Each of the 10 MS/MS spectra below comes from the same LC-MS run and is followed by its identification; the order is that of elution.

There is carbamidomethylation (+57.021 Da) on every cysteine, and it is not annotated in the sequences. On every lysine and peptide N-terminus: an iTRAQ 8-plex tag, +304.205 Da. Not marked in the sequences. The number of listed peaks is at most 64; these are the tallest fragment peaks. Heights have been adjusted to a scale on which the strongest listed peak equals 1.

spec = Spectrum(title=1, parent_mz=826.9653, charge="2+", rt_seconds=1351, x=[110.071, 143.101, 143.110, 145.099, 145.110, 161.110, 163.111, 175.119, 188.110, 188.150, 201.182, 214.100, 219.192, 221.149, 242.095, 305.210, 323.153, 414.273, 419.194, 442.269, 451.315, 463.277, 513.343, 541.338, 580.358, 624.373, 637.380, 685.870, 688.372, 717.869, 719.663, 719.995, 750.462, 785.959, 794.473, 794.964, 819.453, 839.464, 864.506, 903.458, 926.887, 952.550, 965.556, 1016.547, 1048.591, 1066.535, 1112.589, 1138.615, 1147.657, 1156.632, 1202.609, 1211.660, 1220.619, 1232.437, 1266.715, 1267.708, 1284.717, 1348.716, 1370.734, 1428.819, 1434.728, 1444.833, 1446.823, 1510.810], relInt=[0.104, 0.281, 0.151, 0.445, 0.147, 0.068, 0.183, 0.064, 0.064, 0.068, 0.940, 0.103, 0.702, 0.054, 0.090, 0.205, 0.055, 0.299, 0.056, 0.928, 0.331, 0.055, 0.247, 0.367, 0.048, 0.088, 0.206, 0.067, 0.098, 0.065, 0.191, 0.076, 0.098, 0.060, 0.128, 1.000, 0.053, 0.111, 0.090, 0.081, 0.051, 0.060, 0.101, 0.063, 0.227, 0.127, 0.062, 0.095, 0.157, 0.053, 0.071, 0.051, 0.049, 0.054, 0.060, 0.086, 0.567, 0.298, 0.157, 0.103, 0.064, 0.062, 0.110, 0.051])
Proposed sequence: HVM[Oxidation]TNLGEK
Confidence: high
Runners-up: none
Modified residues: oxidation on M3; Chemical formula: C57[13C]14H121N19[15N]2O21S; Theoretical neutral mass: 1651.9177 Da; Matched intensity: 46%; Observed mass: 1651.916 Da
Fragment ions:
immonium H	110.071
cleaved tag	305.210
a1	414.273
b1	442.269
y1	451.315
a2	513.343
b2	541.338
y2	580.358
b3-CH4SO	624.373
y3	637.380
b3	688.372
y4	750.462
precursor-CH4SO++	794.964
b5-CH4SO	839.464
y5	864.506
b5	903.458
b6-CH4SO	952.550
y6	965.556
b6	1016.547
y7-CH4SO	1048.591
y7	1112.589
b8-CH4SO	1138.615
y8-CH4SO	1147.657
b8	1202.609
y8	1211.660

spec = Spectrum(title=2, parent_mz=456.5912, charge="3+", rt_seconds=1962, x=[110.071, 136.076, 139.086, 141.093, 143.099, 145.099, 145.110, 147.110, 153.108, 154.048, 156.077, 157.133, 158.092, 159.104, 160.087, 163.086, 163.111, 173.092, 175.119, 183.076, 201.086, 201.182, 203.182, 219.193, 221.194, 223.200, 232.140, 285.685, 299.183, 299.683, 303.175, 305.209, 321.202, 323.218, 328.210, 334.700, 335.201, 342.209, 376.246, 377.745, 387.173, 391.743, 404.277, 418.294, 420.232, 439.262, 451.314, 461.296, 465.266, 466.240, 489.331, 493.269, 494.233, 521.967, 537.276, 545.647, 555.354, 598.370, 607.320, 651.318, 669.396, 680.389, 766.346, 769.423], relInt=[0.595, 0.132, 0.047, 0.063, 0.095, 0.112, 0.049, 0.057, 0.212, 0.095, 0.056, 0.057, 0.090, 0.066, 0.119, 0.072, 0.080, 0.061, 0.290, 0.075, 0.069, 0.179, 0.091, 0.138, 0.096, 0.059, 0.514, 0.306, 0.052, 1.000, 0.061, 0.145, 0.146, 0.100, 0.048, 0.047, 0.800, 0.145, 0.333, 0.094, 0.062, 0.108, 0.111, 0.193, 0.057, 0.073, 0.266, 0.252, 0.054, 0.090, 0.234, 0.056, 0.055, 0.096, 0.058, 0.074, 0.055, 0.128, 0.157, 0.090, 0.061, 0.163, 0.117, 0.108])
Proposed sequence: ALIDNAYQR
Confidence: high
Runners-up: none
Modified residues: only the fixed ones; Chemical formula: C53[13C]7H98N17[15N]O18; Theoretical neutral mass: 1366.7512 Da; Matched intensity: 17%; Observed mass: 1366.752 Da
Fragment ions:
immonium Y	136.076
y1-NH3	158.092
y1	175.119
y2	303.175
cleaved tag	305.209
b1	376.246
y3	466.240
b2	489.331
y4	537.276
y5	651.318
y6	766.346

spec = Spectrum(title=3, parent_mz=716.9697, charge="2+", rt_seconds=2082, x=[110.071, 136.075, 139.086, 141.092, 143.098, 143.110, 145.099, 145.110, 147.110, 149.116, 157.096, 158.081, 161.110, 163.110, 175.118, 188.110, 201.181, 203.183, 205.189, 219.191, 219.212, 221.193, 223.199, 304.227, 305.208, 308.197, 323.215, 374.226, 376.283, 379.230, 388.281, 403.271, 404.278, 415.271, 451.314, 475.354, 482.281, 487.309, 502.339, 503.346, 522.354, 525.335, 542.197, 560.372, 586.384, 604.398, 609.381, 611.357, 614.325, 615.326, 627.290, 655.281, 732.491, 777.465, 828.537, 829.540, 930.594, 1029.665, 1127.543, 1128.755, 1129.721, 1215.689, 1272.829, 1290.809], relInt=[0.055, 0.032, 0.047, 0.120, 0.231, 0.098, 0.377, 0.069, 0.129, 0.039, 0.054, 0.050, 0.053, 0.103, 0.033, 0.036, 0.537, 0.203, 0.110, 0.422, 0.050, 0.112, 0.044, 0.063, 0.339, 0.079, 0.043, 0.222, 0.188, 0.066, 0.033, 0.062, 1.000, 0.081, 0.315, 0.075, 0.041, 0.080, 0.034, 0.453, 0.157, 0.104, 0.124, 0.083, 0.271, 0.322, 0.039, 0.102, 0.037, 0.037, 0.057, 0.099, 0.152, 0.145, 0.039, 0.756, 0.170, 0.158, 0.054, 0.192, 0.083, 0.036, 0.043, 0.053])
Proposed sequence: VVTPPLAK
Confidence: fairly high
Runners-up: none
Modified residues: only the fixed ones; Chemical formula: C53[13C]14H117N15[15N]2O16; Theoretical neutral mass: 1431.9275 Da; Matched intensity: 45%; Observed mass: 1431.925 Da
Fragment ions:
int PPL	308.197
a1	376.283
int PPLA	379.230
b1	404.278
y5++	415.271
y1	451.314
a2	475.354
b2	503.346
y2	522.354
b3-H2O	586.384
b3	604.398
y4	732.491
y5	829.540
y6	930.594
y7	1029.665

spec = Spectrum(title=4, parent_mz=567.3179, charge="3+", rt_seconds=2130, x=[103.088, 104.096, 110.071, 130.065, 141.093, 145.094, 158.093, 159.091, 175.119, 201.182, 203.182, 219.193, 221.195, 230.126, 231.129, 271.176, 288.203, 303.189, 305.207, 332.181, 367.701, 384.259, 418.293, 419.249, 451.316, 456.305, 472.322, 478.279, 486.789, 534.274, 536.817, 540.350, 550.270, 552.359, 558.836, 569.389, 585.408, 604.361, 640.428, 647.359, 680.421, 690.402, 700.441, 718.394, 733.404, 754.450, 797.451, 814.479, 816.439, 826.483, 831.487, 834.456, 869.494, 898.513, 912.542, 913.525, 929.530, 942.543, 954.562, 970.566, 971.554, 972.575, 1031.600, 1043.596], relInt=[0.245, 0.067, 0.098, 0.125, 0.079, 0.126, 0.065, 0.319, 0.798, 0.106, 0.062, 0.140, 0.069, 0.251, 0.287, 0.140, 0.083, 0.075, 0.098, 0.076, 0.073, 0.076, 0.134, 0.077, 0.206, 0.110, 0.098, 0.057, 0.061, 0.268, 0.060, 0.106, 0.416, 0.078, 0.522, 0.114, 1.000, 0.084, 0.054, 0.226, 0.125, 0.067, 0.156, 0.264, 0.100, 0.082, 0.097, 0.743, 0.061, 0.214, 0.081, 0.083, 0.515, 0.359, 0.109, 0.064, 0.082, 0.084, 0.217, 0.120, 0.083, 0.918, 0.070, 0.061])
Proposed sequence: IGEETWGATK
Confidence: fairly high
Runners-up: none
Modified residues: only the fixed ones; Chemical formula: C62[13C]14H122N18[15N]2O23; Theoretical neutral mass: 1698.9402 Da; Matched intensity: 10%; Observed mass: 1698.932 Da
Fragment ions:
immonium W	159.091
b1	418.293
y1	451.316
y2	552.359
b3	604.361
y4	680.421
b4	733.404
b5-H2O	816.439
b5	834.456

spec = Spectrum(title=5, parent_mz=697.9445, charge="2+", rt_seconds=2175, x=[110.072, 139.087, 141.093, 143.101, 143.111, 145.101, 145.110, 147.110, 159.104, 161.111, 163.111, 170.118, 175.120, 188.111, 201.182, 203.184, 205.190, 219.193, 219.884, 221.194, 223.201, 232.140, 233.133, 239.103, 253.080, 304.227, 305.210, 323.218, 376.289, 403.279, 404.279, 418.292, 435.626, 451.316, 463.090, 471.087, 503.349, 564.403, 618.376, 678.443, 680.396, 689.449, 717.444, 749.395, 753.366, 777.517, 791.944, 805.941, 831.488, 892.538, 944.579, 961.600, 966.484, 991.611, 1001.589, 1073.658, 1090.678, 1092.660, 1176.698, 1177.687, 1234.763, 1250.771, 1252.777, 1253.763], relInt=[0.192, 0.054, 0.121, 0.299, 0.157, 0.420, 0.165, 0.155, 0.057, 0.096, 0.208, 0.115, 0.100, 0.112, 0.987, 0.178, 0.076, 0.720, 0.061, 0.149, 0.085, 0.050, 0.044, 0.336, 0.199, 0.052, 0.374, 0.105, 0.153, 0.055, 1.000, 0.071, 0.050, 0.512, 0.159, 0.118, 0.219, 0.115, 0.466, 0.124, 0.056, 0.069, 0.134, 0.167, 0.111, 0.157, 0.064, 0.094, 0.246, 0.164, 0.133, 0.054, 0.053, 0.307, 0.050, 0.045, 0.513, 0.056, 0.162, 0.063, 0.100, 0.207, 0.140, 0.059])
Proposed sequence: VVDVNLK
Confidence: high
Runners-up: none
Modified residues: only the fixed ones; Chemical formula: C49[13C]14H111N15[15N]2O17; Theoretical neutral mass: 1393.8754 Da; Matched intensity: 35%; Observed mass: 1393.874 Da
Fragment ions:
cleaved tag	305.210
a1	376.289
b1	404.279
y1	451.316
b2	503.349
y2	564.403
b3	618.376
y3	678.443
a4	689.449
b4	717.444
y4	777.517
b5	831.488
y5	892.538
b6	944.579
y6	991.611

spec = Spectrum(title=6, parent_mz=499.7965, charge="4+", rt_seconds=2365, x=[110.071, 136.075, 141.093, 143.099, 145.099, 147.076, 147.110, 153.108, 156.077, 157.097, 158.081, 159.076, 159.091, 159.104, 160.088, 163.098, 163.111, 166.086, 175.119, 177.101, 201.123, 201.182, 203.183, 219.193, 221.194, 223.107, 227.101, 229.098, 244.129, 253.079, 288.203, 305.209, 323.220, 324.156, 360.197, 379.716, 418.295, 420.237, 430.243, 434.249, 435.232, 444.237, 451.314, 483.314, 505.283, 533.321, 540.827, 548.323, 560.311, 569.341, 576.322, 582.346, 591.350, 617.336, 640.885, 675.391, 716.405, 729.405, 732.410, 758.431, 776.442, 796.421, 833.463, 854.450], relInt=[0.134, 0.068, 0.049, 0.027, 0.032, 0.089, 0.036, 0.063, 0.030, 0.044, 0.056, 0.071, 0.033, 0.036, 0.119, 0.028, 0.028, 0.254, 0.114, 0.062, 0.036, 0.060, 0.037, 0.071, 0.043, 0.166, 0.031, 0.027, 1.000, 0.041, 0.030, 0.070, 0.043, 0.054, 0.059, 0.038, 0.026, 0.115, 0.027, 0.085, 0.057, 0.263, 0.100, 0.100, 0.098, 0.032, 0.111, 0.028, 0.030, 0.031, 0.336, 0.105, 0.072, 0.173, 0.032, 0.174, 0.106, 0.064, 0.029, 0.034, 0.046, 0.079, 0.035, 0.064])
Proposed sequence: DIKDTVVGSLGQR
Confidence: high
Runners-up: none
Modified residues: only the fixed ones; Chemical formula: C72[13C]14H150N24[15N]2O27; Theoretical neutral mass: 1995.1574 Da; Matched intensity: 20%; Observed mass: 1995.157 Da
Fragment ions:
y1	175.119
cleaved tag	305.209
y3	360.197
b1	420.237
b3++	483.314
b2	533.321
b4++	540.827
y5	560.311
b5-H2O++	582.346
b5++	591.350
y6	617.336
b6++	640.885
y7	716.405

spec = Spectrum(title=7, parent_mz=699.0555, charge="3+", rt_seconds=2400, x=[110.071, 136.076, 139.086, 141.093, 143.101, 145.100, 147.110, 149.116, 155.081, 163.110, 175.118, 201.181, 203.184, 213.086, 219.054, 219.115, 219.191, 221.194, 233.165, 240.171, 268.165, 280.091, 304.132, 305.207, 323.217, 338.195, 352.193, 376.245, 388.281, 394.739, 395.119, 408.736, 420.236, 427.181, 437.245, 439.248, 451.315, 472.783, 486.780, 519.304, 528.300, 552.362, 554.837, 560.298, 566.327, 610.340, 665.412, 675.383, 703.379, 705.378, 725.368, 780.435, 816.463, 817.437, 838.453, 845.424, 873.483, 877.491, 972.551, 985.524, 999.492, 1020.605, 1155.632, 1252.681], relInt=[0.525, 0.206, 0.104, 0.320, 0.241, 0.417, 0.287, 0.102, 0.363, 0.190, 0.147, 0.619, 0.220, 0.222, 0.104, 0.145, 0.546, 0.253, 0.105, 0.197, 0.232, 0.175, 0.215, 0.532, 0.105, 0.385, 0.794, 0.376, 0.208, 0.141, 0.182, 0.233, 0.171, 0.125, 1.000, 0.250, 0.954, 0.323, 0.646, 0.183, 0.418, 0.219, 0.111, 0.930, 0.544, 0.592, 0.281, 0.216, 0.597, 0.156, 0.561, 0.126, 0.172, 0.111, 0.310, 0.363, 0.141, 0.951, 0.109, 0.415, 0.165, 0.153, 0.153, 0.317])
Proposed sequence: GFGHIGVM[Oxidation]VPDVDK
Confidence: high
Runners-up: none
Modified residues: oxidation on M8; Chemical formula: C80[13C]14H151N23[15N]2O26S; Theoretical neutral mass: 2094.1393 Da; Matched intensity: 40%; Observed mass: 2094.145 Da
Fragment ions:
immonium H	110.071
int GVM[Oxidation]	304.132
b4++	352.193
b5++	408.736
int PDVD	427.181
b6++	437.245
y5++	439.248
y1	451.315
b7++	486.780
b8++	560.298
y3	665.412
a4	675.383
b4	703.379
y4	780.435
b5	816.463
b6	873.483
y5	877.491
b7	972.551

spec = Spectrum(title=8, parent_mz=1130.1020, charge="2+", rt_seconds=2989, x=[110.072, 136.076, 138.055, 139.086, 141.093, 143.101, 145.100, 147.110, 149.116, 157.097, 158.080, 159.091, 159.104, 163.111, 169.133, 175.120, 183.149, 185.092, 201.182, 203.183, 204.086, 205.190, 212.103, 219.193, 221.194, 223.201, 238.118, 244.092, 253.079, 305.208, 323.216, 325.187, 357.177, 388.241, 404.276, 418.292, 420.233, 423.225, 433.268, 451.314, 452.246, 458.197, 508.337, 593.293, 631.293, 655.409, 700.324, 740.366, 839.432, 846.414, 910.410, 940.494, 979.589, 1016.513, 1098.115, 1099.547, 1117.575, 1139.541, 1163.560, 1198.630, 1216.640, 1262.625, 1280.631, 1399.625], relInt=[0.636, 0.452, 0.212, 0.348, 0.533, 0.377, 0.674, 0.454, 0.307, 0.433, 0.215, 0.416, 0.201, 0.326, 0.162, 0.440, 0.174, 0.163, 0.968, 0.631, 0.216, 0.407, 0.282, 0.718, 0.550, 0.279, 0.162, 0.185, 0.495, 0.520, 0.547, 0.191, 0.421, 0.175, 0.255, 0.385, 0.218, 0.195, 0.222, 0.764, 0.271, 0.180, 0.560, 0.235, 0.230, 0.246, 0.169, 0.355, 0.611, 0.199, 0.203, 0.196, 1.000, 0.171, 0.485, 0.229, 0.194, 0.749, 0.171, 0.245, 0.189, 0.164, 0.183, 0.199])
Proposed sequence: M[Oxidation]AEEEGLTVPNLFGK
Confidence: fairly high
Runners-up: none
Modified residues: oxidation on M1; Chemical formula: C86[13C]14H163N23[15N]2O31S; Theoretical neutral mass: 2258.2078 Da; Matched intensity: 20%; Observed mass: 2258.189 Da
Fragment ions:
y1	451.314
b1	452.246
y2	508.337
y3	655.409
b5-CH4SO	846.414
b5	910.410
y6	979.589
b7-CH4SO	1016.513
precursor-CH4SO++	1098.115
b8-H2O	1163.560
b9-CH4SO	1216.640
b9-H2O	1262.625
b9	1280.631

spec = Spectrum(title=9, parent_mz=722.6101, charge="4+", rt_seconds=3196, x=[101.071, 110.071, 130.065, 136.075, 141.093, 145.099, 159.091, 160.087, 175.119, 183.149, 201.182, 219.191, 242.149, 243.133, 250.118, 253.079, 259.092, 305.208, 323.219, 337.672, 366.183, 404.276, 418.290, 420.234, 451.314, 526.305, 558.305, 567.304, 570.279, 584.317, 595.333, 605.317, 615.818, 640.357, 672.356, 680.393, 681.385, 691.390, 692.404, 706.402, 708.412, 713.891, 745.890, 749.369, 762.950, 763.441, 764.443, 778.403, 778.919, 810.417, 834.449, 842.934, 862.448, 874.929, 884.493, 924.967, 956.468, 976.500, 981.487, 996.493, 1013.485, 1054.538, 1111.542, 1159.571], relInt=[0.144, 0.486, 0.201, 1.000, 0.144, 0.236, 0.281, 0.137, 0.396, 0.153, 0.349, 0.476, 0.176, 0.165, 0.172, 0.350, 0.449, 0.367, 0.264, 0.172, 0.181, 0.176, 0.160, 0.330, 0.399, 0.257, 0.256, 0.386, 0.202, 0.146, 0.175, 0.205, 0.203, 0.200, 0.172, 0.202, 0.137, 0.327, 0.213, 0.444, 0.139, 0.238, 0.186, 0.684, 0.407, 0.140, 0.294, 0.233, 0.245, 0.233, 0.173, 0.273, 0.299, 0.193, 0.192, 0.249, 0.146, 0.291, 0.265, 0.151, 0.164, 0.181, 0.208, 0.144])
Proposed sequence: DGQSGINYEEFLDALRPSM[Oxidation]TAPR
Confidence: high
Runners-up: none
Modified residues: oxidation on M19; Chemical formula: C117[13C]7H195N34[15N]O42S; Theoretical neutral mass: 2886.4125 Da; Matched intensity: 37%; Observed mass: 2886.411 Da
Fragment ions:
immonium Q	101.071
immonium Y	136.075
y1	175.119
b1	420.234
y10-CH4SO++	526.305
y10++	558.305
b3	605.317
y11++	615.818
y12-CH4SO++	640.357
y12++	672.356
y13-CH4SO++	713.891
y13++	745.890
b5	749.369
y14++	810.417
y15-CH4SO++	842.934
b6	862.448
y15++	874.929
y16++	956.468
b7	976.500
y17-CH4SO++	981.487
y17++	1013.485

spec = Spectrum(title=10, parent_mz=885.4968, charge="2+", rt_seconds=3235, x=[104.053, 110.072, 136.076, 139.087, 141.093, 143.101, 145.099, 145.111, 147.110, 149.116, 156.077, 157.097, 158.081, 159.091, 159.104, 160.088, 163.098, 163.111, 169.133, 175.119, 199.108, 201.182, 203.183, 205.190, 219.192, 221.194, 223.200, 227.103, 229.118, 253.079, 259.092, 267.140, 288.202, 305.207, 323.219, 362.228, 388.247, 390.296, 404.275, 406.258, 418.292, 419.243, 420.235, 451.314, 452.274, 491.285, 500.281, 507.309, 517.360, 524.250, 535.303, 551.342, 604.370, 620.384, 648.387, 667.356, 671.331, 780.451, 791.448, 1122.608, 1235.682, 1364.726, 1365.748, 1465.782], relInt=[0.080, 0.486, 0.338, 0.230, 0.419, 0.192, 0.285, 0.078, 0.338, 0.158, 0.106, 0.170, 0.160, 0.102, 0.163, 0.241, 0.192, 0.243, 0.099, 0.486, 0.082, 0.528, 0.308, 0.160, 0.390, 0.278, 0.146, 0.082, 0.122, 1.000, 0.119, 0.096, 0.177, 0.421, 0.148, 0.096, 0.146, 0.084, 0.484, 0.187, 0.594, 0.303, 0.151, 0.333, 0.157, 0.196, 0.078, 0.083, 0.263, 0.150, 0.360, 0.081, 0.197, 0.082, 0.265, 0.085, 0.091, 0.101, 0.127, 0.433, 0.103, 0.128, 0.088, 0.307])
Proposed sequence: TELPQLIHDMIR
Confidence: high
Runners-up: none
Modified residues: only the fixed ones; Chemical formula: C71[13C]7H132N21[15N]O22S; Theoretical neutral mass: 1768.9812 Da; Matched intensity: 25%; Observed mass: 1768.979 Da
Fragment ions:
immonium M	104.053
immonium H	110.072
y1	175.119
y2	288.202
b1	406.258
y3	419.243
a2	507.309
b2	535.303
a3	620.384
b3	648.387
y5	671.331
y9	1122.608
y10	1235.682
y11	1364.726
b10-NH3	1465.782

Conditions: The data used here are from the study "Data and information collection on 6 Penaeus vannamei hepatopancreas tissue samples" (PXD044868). Organism(s): Penaeus vannamei. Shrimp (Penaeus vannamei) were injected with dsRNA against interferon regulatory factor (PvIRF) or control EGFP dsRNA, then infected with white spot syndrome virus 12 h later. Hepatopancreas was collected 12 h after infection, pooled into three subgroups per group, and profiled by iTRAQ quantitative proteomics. Experimental condition: material: hepatopancreas; treatment: white spot syndrome virus infection; time: 12 h post infection. Peptides were generated by digestion with trypsin. MS/MS acquired on Q Exactive HF.